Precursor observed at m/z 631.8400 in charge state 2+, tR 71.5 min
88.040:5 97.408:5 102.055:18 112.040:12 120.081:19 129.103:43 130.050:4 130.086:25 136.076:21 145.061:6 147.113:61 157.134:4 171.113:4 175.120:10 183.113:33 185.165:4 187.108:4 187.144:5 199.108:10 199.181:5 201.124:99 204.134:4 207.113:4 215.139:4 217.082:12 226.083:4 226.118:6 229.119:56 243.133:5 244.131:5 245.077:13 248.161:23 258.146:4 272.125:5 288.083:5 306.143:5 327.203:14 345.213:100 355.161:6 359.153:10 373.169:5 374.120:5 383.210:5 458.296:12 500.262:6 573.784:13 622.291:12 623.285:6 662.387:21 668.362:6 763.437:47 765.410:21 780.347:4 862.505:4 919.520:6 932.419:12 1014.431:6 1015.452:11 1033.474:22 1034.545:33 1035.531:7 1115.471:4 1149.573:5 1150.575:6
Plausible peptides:
1. LDN(deam)GVTGFIPTK (confidence 98%)
PTMs: deamidation on N3
Mass error: +7.9 ppm
Intensity explained: 64%
Cleavages seen: 10 of 11
Neutral mass: 1261.665 Da
Order not shown by the fragments: G7-F8
Matched peaks: 147.113 (y1) | 248.161 (y2) | 345.213 (y3) | 458.296 (y4) | 662.387 (y6) | 763.437 (y7) | 862.505 (y8) | 919.520 (y9) | 1034.545 (y10) | 1149.573 (y11) | 229.119 (b2) | 129.103 (y1-H2O) | 130.086 (y1-NH3) | 327.203 (y3-H2O) | 201.124 (a2) | 171.113 (internal PT-CO) | 199.108 (internal PT) | 258.146 (internal GVT) | 272.125 (internal N(deam)GV) | 288.083 (internal DN(deam)G) | 306.143 (internal TGF) | 373.169 (internal N(deam)GVT) | 88.040 (immonium D) | 120.081 (immonium F) | 1150.575 (y11 13C)

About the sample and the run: Sampled organism(s): Homo sapiens. Recorded for this sample: material: erythroid cells differentiated from umbilical cord blood; fraction: SCX fraction 2; method: label-free, Q Exactive. Proteins were cut into peptides with trypsin. Spectra were acquired by HCD fragmentation.